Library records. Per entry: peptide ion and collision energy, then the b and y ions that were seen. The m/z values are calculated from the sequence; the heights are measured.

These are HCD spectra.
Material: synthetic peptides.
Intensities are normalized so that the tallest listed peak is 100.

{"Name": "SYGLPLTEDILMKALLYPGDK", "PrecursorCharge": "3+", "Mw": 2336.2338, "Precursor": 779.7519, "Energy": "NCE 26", "mz_values": [147.113, 251.103, 262.140, 308.124, 319.161, 416.214, 421.208, 502.792, 518.261, 568.313, 579.277, 631.345, 681.397, 692.361, 732.393, 738.910, 803.431, 805.445, 853.955, 876.483, 910.497, 959.024, 1004.578, 1015.566, 1044.077, 1135.618, 1248.702, 1361.786, 1476.813], "intensity_values": [1, 17, 1, 61, 1, 12, 17, 1, 1, 1, 5, 1, 1, 2, 1, 1, 1, 2, 4, 2, 2, 100, 1, 2, 19, 1, 1, 1, 1], "label": ["y1", "b2", "y2", "b3", "y3", "y4", "b4", "y9 2+", "b5", "y10 2+", "y5", "b6", "y12 2+", "y6", "b7", "y13 2+", "y14 2+", "y7", "y15 2+", "y8", "y16 2+", "y17 2+", "y9", "y18 2+", "y19 2+", "y10", "y11", "y12", "y13"]}

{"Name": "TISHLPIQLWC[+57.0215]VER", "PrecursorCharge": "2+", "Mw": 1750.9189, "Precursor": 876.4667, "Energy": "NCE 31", "mz_values": [175.119, 215.139, 302.171, 304.162, 439.230, 552.314, 563.261, 600.813, 657.355, 725.885, 749.340, 769.401, 862.424, 990.483, 1103.567, 1200.619, 1313.703, 1537.794], "intensity_values": [5, 2, 1, 1, 22, 21, 2, 2, 2, 3, 4, 4, 3, 4, 2, 100, 12, 2], "label": ["y1", "b2", "b3", "y2", "b4", "b5", "y4", "y9 2+", "y10 2+", "y11 2+", "y5", "y12 2+", "y6", "y7", "y8", "y9", "y10", "y12"]}

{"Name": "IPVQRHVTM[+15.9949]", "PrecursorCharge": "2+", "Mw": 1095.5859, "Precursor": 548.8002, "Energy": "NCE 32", "mz_values": [166.053, 211.144, 267.101, 310.213, 366.169, 366.219, 394.198, 415.753, 438.271, 443.732, 466.277, 492.258, 503.228, 594.372, 659.329, 731.431, 787.388, 830.500, 886.456, 931.547, 983.509], "intensity_values": [7, 7, 18, 1, 2, 3, 2, 4, 1, 6, 5, 100, 2, 2, 5, 4, 16, 7, 18, 1, 13], "label": ["y1", "b2", "y2", "b3", "y3", "b6 2+", "y6 2+", "b7 2+", "b4", "y7 2+", "b8 2+", "y8 2+", "y4", "b5", "y5", "b6", "y6", "b7", "y7", "b8", "y8"]}

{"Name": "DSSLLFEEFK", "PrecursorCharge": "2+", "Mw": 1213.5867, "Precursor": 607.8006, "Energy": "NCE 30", "mz_values": [147.113, 203.066, 290.098, 294.181, 403.182, 406.713, 423.224, 516.266, 552.266, 663.335, 699.335, 812.419, 925.503, 1012.535], "intensity_values": [8, 15, 20, 24, 16, 3, 14, 6, 21, 1, 96, 100, 34, 31], "label": ["y1", "b2", "b3", "y2", "b4", "y6 2+", "y3", "b5", "y4", "b6", "y5", "y6", "y7", "y8"]}

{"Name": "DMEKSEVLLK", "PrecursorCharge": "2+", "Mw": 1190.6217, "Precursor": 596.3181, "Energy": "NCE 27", "mz_values": [147.113, 247.075, 260.197, 408.763, 472.349, 473.284, 538.805, 688.424, 816.519, 819.355, 932.439, 945.562], "intensity_values": [100, 17, 31, 15, 15, 16, 25, 39, 22, 23, 30, 16], "label": ["y1", "b2", "y2", "y7 2+", "y4", "y8 2+", "y9 2+", "y6", "y7", "b7", "b8", "y8"]}

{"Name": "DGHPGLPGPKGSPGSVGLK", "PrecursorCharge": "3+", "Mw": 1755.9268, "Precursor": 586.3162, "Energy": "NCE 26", "mz_values": [147.113, 260.197, 310.115, 317.218, 329.200, 407.167, 416.287, 464.189, 478.751, 507.262, 513.801, 550.778, 577.273, 590.838, 647.380, 657.393, 671.331, 675.891, 720.865, 724.417, 731.347, 744.425, 749.376, 801.446, 805.918, 929.541, 1083.616, 1180.668], "intensity_values": [3, 1, 32, 1, 1, 1, 1, 1, 1, 1, 1, 1, 4, 9, 1, 2, 1, 5, 1, 100, 2, 1, 4, 3, 2, 1, 1, 1], "label": ["y1", "y2", "b3", "y3", "y7 2+", "b4", "y4", "b5", "b10 2+", "b11 2+", "y11 2+", "b12 2+", "b6", "y13 2+", "y14 2+", "y7", "b15 2+", "y15 2+", "b16 2+", "y16 2+", "b8", "y8", "b17 2+", "y9", "b18 2+", "y10", "y12", "y13"]}

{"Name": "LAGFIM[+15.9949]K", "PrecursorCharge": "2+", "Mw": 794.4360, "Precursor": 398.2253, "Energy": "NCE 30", "mz_values": [147.113, 185.128, 242.150, 294.148, 389.218, 407.232, 554.301, 611.322, 682.359], "intensity_values": [39, 65, 8, 100, 17, 44, 6, 100, 94], "label": ["y1", "b2", "b3", "y2", "b4", "y3", "y4", "y5", "y6"]}

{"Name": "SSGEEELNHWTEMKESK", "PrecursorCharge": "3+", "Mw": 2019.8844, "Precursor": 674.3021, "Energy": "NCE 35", "mz_values": [147.113, 175.071, 234.145, 361.135, 363.187, 491.282, 519.750, 588.279, 622.323, 645.301, 701.843, 751.365, 766.364, 830.885, 852.413, 895.407, 923.917, 1038.492, 1175.551, 1289.594], "intensity_values": [72, 83, 100, 9, 48, 37, 8, 34, 46, 30, 18, 32, 37, 36, 63, 22, 72, 56, 27, 16], "label": ["y1", "b2", "y2", "b4", "y3", "y4", "y8 2+", "y9 2+", "y5", "y10 2+", "y11 2+", "y6", "y12 2+", "y13 2+", "y7", "y14 2+", "y15 2+", "y8", "y9", "y10"]}

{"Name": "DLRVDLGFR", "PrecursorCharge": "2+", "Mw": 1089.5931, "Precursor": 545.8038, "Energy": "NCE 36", "mz_values": [175.119, 229.118, 322.187, 379.209, 385.214, 385.219, 431.748, 484.288, 488.290, 492.293, 599.315, 607.320, 706.388, 712.399, 769.420, 916.489], "intensity_values": [13, 5, 1, 4, 4, 4, 4, 14, 100, 39, 21, 10, 15, 3, 10, 4], "label": ["y1", "b2", "y2", "y3", "b7 2+", "b3", "y7 2+", "b4", "y8 2+", "y4", "b5", "y5", "y6", "b6", "b7", "b8"]}

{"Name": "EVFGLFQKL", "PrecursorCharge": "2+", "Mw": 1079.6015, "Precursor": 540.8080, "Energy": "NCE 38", "mz_values": [132.102, 229.118, 260.197, 388.255, 433.208, 535.324, 648.408, 705.429, 852.498], "intensity_values": [9, 32, 100, 16, 5, 34, 9, 35, 25], "label": ["y1", "b2", "y2", "y3", "b4", "y4", "y5", "y6", "y7"]}